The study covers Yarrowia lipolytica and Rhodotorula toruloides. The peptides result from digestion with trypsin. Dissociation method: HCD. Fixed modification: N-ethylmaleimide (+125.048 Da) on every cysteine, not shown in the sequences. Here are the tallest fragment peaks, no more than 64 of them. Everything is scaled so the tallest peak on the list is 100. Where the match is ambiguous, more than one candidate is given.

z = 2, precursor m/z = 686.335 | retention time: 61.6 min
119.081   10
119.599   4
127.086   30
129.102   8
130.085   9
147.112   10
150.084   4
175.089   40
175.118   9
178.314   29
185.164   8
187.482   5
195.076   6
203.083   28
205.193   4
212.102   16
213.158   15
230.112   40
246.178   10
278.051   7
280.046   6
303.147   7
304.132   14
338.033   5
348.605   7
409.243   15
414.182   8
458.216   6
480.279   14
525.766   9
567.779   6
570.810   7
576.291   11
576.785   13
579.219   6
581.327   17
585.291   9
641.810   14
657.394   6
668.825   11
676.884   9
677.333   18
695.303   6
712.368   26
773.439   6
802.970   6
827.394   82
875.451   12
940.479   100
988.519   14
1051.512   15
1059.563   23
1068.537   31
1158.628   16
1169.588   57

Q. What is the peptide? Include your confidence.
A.
* AMTQLDMTAYVK (secure, 99%)

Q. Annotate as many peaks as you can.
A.
| m/z | ion |
|---|---|
| 147.112 | y1+ |
| 246.178 | y2+ |
| 409.243 | y3+ |
| 480.279 | y4+ |
| 581.327 | y5+ |
| 712.368 | y6+ |
| 827.394 | y7+ |
| 940.479 | y8+ |
| 1068.537 | y9+ |
| 1169.588 | y10+ |
| 585.291 | y10++ |
| 203.083 | b2+ |
| 304.132 | b3+ |
| 129.102 | y1-H2O+ |
| 130.085 | y1-NH3+ |
| 1051.512 | y9-NH3+ |
| 525.766 | y9-H2O++ |
| 576.291 | y10-H2O++ |
| 576.785 | y10-NH3++ |
| 641.810 | y11-H2O++ |
| 414.182 | b4-H2O+ |
| 175.089 | a2+ |
| 677.333 | p-H2O++ |
| 212.102 | TQ-H2O internal |
| 230.112 | TQ internal |

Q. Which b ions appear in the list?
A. b2 and b3.

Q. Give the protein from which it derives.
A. Peptide hydrolase (FGENESH: predicted gene_6.336, A0A0K3CF20, Rhodotorula toruloides), residues 306 to 317; it is shared, with other genes numbering 2.

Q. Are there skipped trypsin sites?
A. Zero missed sites.